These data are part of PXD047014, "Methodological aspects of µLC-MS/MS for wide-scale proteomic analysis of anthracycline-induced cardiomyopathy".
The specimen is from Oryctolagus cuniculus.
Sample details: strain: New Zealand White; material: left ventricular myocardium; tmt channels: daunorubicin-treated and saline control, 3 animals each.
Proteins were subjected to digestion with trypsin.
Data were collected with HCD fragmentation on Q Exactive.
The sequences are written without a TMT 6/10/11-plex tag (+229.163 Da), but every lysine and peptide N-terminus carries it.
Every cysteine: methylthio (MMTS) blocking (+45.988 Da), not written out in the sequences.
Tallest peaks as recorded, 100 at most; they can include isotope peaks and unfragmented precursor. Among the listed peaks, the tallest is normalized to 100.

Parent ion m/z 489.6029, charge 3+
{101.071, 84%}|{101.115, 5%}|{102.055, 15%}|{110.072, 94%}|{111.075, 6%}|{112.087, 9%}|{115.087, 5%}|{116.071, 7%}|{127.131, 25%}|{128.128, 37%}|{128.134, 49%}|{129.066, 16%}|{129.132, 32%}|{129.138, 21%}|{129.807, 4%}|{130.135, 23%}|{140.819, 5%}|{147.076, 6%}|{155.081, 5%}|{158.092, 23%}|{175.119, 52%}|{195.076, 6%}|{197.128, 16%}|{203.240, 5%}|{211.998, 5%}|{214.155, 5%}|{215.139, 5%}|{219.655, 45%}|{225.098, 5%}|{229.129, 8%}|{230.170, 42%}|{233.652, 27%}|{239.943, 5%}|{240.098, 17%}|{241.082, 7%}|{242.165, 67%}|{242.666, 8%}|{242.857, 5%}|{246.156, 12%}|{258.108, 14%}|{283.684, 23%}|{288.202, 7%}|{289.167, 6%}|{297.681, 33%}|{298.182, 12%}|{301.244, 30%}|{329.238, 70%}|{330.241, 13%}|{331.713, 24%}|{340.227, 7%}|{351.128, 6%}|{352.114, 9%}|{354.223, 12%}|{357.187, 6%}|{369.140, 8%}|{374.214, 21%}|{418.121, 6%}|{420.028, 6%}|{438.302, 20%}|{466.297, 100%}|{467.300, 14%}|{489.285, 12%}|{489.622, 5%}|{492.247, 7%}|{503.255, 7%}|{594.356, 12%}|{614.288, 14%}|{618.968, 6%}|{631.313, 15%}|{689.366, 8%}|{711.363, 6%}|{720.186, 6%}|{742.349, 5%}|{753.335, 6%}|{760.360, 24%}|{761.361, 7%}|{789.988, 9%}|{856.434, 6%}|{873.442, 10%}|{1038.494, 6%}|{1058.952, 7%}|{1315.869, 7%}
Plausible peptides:
#1 VHQLEQEQAR - 0.99
Modified residues: only the fixed ones
Chemical formula: C59[13C]4H104N19[15N]O20
Theoretical neutral mass: 1465.7840 Da
Mass error: +1.9 ppm
Explained intensity: 71%
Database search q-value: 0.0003
Protein match: BSD domain containing 1 (BSDC1, A0A5F9DTK9)
Organism: Oryctolagus cuniculus
Precursor neutral mass: 1465.787 Da
Residues whose order the peaks leave open: none
Assignments: 466.297 [b2], 110.072 [Imm-H], 101.071 [Imm-Q], 329.238 [b1], 175.119 [y1], 128.134 [reporter ion], 230.170 [whole tag], 128.128 [reporter ion], 297.681 [b3^2], 129.132 [reporter ion], 301.244 [a1], 233.652 [b2^2], 127.131 [reporter ion], 760.360 [y6], 130.135 [reporter ion], 158.092 [y1-NH3], 129.138 [reporter ion], 374.214 [y3], 438.302 [a2], 240.098 [internal EQ-H2O], 102.055 [Imm-E], 631.313 [y5], 614.288 [y5-NH3], 467.300 [b2 isotope], 258.108 [internal EQ], 330.241 [b1 isotope], 354.223 [b4^2], 246.156 [y2], 594.356 [b3], 298.182 [b3^2 isotope], 873.442 [y7], 112.087 [Imm-R-NH3], 229.129 [y2-NH3], 761.361 [y6 isotope], 503.255 [y4], 492.247 [y8-H2O^2], 111.075 [Imm-H isotope], 357.187 [y3-NH3], 289.167 [b3-NH3^2], 742.349 [y6-H2O]